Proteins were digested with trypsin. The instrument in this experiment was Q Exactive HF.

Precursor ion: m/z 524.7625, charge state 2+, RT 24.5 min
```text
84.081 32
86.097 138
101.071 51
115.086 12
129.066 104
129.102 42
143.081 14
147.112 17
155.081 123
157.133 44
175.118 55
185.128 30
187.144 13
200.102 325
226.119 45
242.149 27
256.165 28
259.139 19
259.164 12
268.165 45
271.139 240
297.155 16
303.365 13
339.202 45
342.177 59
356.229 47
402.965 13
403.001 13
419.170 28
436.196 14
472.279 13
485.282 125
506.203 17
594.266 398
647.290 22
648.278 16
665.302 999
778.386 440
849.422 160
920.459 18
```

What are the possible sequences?
GAAAIAASC(cam)TR - 99%

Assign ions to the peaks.
y1 at 175.118, y3 at 436.196, y5 at 594.266, y6 at 665.302, y7 at 778.386, y8 at 849.422, y9 at 920.459, b2 at 129.066, b3 at 200.102, b4 at 271.139, y2-NH3 at 259.139, y3-NH3 at 419.170, y4-NH3 at 506.203, y6-H2O at 647.290, y6-NH3 at 648.278, a2 at 101.071, internal-AA-CO at 115.086, internal-AA at 143.081, internal-AI-CO at 157.133, internal-AI at 185.128, internal-AAI at 256.165, imm. L/I at 86.097

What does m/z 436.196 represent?
Assignment for m/z 436.196: y3, i.e. the last 3 residues (CTR), charge 1+.

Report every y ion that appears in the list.
y1, y3, y5, y6, y7, y8 and y9.

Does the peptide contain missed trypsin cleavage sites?
Zero.